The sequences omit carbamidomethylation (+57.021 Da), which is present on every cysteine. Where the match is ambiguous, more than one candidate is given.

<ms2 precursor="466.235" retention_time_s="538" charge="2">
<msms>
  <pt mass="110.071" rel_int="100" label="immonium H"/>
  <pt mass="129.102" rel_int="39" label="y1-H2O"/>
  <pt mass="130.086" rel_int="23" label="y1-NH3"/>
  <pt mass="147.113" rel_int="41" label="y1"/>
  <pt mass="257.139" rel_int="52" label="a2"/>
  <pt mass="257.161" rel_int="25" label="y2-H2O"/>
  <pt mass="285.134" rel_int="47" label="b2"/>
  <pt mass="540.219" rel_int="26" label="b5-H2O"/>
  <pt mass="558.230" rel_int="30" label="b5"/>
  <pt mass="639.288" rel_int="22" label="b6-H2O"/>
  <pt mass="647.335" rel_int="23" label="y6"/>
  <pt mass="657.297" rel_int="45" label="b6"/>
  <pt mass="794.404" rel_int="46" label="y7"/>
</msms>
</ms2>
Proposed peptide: HFEGSVQK
Confidence: 99%
Not ruled out: none found
Modifications: none | Molecular formula: C41H62N12O13 | Share of listed intensity explained: 100% | Bonds covered: 5 of 7 | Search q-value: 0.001 | Order not shown by the fragments: E3-S5

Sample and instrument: The sample: material: biological traces on historical clothing; extract: SDS-PAGE single band, trypsin digest. The enzyme used for digestion was trypsin. The instrument in this experiment was Orbitrap Astral.